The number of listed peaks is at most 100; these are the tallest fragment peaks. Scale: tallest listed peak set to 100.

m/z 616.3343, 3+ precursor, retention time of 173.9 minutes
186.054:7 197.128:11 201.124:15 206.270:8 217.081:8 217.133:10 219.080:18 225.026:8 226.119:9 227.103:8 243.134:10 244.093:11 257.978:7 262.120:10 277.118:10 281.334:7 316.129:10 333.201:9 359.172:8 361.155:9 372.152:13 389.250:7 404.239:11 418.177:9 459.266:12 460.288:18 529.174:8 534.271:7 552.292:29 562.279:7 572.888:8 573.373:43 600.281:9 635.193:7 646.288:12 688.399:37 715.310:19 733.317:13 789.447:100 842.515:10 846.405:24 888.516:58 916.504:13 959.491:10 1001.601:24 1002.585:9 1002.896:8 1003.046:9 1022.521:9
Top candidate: M(ox)AAAGLDSLLVTDLATIR - 0.99
Formula: C79H139N21O27S | Error: -3.2 ppm | Organism: Chlorobaculum tepidum | Neutral mass: 1845.981 Da
Marked peaks: 201.124 -> int(SL), 217.081 -> int(TD), 219.080 -> b_2, 226.119 -> b_3-CH4SO, 262.120 -> a_3, 361.155 -> b_4, 389.250 -> y_3, 418.177 -> b_5, 460.288 -> y_4, 573.373 -> y_5, 646.288 -> b_7, 688.399 -> y_6, 715.310 -> b_8-H2O, 733.317 -> b_8, 789.447 -> y_7, 846.405 -> b_9, 888.516 -> y_8, 959.491 -> b_10, 1001.601 -> y_9

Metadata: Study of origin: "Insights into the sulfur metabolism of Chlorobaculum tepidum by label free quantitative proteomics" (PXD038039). The sample was taken from Chlorobaculum tepidum TLS. Recorded for this sample: material: whole cell lysate; time: 40 hours post incubation. Proteolysis: trypsin. Fragmentation technique: HCD.